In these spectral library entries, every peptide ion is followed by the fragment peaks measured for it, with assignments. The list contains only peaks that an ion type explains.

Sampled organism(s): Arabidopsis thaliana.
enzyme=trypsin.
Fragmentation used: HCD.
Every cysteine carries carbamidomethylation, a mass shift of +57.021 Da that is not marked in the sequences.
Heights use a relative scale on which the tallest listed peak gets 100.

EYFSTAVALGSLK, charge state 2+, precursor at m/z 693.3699
129.102; 15.9 <y(1)-18>
130.086; 3.9 <y(1)-17>
136.075; 27.8 <immonium Y>
147.112; 16.5 <y(1)>
173.128; 34.7 <internal-SL-28>
201.124; 5.8 <internal-SL>
207.112; 19.9 <internal-FS-28>
217.099; 8.9 <internal-FS-18>
235.107; 16.7 <internal-FS>
242.151; 7.8 <internal-AVA>
258.144; 7.7 <internal-LGS>
260.198; 6.3 <y(2)>
265.118; 100.0 <a(2)>
275.103; 11.5 <b(2)-18>
293.113; 34.1 <b(2)>
347.228; 9.7 <y(3)>
404.250; 34.5 <y(4)>
422.170; 10.5 <b(3)-18>
517.335; 30.6 <y(5)>
588.371; 42.0 <y(6)>
687.437; 27.4 <y(7)>
758.479; 29.3 <y(8)>
859.526; 28.9 <y(9)>
946.555; 34.1 <y(10)>
1093.627; 24.0 <y(11)>
ID confidence: 99%

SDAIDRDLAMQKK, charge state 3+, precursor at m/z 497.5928
129.102; 100.0 <y(1)-18>
130.086; 22.5 <y(1)-17>
147.112; 32.0 <y(1)>
175.071; 44.7 <a(2)>
203.066; 50.4 <b(2)>
257.196; 9.2 <y(2)-18>
274.103; 11.4 <b(3)>
275.207; 16.5 <y(2)>
534.311; 11.2 <y(4)>
552.795; 23.0 <y(9)(2+)>
605.345; 14.5 <y(5)>
609.338; 29.8 <y(10)(2+)>
644.855; 36.6 <y(11)(2+)>
773.338; 11.4 <b(7)>
ID confidence: 99%

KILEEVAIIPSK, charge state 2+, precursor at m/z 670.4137
129.102; 79.8 <y(1)-18>
130.085; 7.1 <y(1)-17>
147.113; 16.5 <y(1)>
234.145; 20.6 <y(2)>
313.187; 12.7 <y(3)-18>
327.274; 7.6 <a(3)>
331.198; 100.0 <y(3)>
444.281; 22.1 <y(4)>
613.356; 8.0 <b(5)>
712.422; 16.1 <b(6)>
783.458; 29.1 <b(7)>
896.545; 37.8 <b(8)>
1009.626; 13.1 <b(9)>
1098.633; 13.8 <y(10)>
ID confidence: 99%